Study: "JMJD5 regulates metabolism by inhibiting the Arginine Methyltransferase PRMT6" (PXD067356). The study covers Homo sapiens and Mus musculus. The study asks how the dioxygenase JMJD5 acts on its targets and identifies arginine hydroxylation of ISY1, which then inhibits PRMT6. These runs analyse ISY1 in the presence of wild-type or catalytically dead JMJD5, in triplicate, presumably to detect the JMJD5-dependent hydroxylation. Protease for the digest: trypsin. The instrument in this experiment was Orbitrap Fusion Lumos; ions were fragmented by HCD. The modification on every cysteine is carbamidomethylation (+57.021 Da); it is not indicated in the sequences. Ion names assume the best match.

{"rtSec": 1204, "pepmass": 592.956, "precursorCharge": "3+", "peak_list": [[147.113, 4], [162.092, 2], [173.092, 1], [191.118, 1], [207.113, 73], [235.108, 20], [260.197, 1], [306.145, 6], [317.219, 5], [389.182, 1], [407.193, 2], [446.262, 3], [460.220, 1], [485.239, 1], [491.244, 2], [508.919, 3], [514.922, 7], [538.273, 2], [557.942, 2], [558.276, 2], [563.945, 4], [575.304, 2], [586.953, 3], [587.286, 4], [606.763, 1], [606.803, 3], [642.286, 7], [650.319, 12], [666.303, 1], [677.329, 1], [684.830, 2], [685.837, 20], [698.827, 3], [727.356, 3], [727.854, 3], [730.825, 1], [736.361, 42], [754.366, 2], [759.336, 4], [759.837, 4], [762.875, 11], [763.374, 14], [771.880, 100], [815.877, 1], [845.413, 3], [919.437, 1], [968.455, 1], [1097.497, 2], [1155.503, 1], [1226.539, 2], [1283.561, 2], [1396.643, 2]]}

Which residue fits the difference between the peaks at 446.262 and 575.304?
The two peaks differ by 129.042; this matches glutamate (E), residue mass 129.043.

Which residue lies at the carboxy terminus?
K, that is, lysine.

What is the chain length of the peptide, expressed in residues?
Length: 16 residues.

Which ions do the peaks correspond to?
y1 at 147.11; AT internal at 173.09; a2 at 207.11; b2 at 235.11; y2 at 260.20; b3 at 306.15; y3 at 317.22; b4-H2O at 389.18; b4 at 407.19; y4 at 446.26; y8^2+ at 460.22; y13^3+ at 491.24; y14^3+ at 514.92; y9^2+ at 538.27; y5-NH3 at 558.28; y15^3+ at 563.95; y5 at 575.30; precursor-H2O^3+ at 586.95; precursor-NH3^3+ at 587.29; y10^2+ at 606.80; y11^2+ at 650.32; b12^2+ at 666.30; y12-NH3^2+ at 677.33; y12^2+ at 685.84; y13-H2O^2+ at 727.36; y13-NH3^2+ at 727.85; b13^2+ at 730.83; y13^2+ at 736.36; b14^2+ at 759.34; b14^2+ M+1 at 759.84; y14-H2O^2+ at 762.88; y14-NH3^2+ at 763.37; y14^2+ at 771.88; b15^2+ at 815.88; y15^2+ at 845.41; y8 at 919.44

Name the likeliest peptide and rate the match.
{"SFATASHRNTEEEGLK": "99%"}